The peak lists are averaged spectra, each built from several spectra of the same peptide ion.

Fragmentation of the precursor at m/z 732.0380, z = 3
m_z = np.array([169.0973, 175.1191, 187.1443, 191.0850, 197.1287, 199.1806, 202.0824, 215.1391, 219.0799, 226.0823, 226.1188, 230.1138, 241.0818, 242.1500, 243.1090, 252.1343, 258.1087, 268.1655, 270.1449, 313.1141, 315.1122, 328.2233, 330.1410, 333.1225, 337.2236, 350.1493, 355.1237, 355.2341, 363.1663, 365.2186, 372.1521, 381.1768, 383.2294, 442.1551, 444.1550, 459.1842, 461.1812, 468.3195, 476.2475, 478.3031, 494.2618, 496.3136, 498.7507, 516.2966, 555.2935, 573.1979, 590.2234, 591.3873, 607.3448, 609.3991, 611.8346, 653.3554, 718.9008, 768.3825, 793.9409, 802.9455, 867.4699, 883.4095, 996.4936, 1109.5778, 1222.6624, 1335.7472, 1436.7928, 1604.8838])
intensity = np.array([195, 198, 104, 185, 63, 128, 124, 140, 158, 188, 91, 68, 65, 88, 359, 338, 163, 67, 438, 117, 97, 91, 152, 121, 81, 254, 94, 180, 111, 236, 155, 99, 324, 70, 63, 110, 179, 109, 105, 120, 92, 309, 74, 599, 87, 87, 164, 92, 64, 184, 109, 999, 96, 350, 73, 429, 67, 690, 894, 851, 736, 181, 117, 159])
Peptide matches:
#1 MSNQEPATILLIDDHPMLR - 99%
Monoisotopic mass: 2193.0922 Da
Bonds covered: 14 of 18
Source protein: Nitrate/nitrite response regulator protein NarL (narL, P0AF28)
Fragment ions: 653.3554 -> y5; 996.4936 -> y8; 1109.5778 -> y9; 1222.6624 -> y10; 883.4095 -> y7; 516.2966 -> y4; 270.1449 -> PAT internal; 802.9455 -> y14 2+; 243.1090 -> NQ internal; 768.3825 -> y6; 252.1343 -> PAT-H2O internal; 383.2294 -> PATI internal; 496.3136 -> PATIL internal; 350.1493 -> DHP internal; 175.1191 -> y1; 169.0973 -> PA internal; 191.0850 -> a2; 609.3991 -> PATILL internal; 1335.7472 -> y11; 461.1812 -> b4; 590.2234 -> b5; 258.1087 -> QE internal; 1604.8838 -> y14; 219.0799 -> b2; 372.1521 -> NQE internal; 330.1410 -> SNQ internal; 215.1391 -> TI internal; 202.0824 -> SN internal; 333.1225 -> b3; 1436.7928 -> y12; 459.1842 -> SNQE internal; 611.8346 -> y10 2+; 187.1443 -> TI-CO internal; 315.1122 -> b3-H2O; 718.9008 -> y12 2+; 328.2233 -> TIL internal; 573.1979 -> b5-NH3; 555.2935 -> y9 2+; 498.7507 -> y8 2+; 793.9409 -> y14-H2O 2+; 230.1138 -> QE-CO internal; 867.4699 -> y15 2+; 444.1550 -> b4-NH3; 197.1287 -> TI-H2O internal

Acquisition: Source organism: Escherichia coli. These are HCD spectra.